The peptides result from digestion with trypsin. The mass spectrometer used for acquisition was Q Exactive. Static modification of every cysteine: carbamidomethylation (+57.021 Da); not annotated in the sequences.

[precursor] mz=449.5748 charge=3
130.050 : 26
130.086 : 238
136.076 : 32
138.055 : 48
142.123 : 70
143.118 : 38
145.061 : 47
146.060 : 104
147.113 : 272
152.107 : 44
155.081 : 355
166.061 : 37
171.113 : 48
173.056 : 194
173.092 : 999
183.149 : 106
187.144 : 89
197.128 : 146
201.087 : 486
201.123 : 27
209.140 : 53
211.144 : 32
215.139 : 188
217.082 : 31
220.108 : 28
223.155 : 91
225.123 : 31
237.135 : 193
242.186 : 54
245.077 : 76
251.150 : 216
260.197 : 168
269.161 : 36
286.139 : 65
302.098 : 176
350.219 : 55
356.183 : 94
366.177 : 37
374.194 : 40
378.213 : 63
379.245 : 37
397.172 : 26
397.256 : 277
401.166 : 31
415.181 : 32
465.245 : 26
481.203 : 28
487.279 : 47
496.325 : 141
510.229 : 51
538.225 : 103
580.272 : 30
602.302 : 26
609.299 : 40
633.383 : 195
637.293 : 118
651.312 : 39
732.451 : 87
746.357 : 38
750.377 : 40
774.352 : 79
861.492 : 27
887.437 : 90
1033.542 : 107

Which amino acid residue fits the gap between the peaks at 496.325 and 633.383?
It works out to 137.058, which fits histidine (H) (residue mass 137.059).

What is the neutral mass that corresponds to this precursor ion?
With 1.00728 as the proton mass, (m/z − 1.00728) × 3 = 1345.703 Da.

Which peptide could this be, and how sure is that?
AEIGDEVHVHLK
Match confidence: high
Competing matches: -

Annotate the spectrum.
130.086: y1-NH3, 143.118: IG-CO internal, 145.061: GD-CO internal, 147.113: y1, 171.113: IG internal, 173.056: GD internal, 173.092: a2, 201.087: b2, 209.140: VH-CO internal, 217.082: DE-CO internal, 223.155: HL-CO internal, 237.135: VH internal, 242.186: y2-H2O, 245.077: DE internal, 251.150: HL internal, 260.197: y2, 286.139: IGD internal, 302.098: GDE internal, 350.219: VHL internal, 366.177: EVH internal, 374.194: HVH internal, 379.245: y3-H2O, 397.256: y3, 401.166: GDEV internal, 415.181: EIGD internal, 465.245: EVHV internal, 481.203: DEVH internal, 487.279: HVHL internal, 496.325: y4, 633.383: y5, 732.451: y6, 861.492: y7, 1033.542: y9

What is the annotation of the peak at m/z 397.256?
The ion at m/z 397.256 is y3, corresponding to the last 3 residues (HLK), charge 1+.

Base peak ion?
m/z 173.092 = a2; the first 2 residues (AE), charge 1+, minus CO.

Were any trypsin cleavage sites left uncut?
None.